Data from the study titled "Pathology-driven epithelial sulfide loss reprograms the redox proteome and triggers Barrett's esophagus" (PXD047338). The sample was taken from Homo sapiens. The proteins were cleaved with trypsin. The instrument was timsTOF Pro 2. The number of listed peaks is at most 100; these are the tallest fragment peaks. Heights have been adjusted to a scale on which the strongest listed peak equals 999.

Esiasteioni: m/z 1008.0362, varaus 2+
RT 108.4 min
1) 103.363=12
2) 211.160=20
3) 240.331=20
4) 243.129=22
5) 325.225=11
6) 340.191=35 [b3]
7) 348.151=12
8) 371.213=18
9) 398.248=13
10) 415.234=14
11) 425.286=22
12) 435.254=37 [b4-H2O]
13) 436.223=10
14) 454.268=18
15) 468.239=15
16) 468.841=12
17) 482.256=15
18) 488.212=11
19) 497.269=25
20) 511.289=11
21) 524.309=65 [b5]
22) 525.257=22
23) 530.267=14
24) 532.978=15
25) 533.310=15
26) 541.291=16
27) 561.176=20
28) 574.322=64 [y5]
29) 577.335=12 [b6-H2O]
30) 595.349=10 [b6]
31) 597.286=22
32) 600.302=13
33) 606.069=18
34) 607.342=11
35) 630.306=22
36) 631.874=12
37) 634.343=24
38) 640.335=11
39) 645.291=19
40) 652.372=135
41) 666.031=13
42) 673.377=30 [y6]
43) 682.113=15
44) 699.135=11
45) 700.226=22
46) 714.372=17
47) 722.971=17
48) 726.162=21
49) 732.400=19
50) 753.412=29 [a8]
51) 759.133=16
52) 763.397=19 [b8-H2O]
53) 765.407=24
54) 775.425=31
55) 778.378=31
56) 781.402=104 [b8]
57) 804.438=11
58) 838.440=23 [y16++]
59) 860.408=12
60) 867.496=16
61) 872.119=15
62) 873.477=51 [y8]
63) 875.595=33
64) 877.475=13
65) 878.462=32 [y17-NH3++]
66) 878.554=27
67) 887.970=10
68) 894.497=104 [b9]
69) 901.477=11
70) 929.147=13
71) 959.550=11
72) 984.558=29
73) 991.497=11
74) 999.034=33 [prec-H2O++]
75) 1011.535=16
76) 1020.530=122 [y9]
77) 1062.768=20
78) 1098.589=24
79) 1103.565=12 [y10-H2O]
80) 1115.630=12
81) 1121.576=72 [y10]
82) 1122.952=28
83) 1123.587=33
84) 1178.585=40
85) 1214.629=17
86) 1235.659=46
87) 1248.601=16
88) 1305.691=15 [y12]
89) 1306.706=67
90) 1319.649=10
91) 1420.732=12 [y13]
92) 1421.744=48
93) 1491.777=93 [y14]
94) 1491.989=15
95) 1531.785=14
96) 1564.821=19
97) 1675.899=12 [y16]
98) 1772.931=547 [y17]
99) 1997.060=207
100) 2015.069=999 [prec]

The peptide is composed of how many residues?
19 residues in total.

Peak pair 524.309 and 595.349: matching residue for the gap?
Gap of 71.040 observed, consistent with residue mass 71.037 for alanine (A).

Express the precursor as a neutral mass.
(m/z − 1.00728) × 2 = 2014.058 Da.

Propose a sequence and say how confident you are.
ELPLAADALTFAEVSKDPK
Assignment confidence: 99%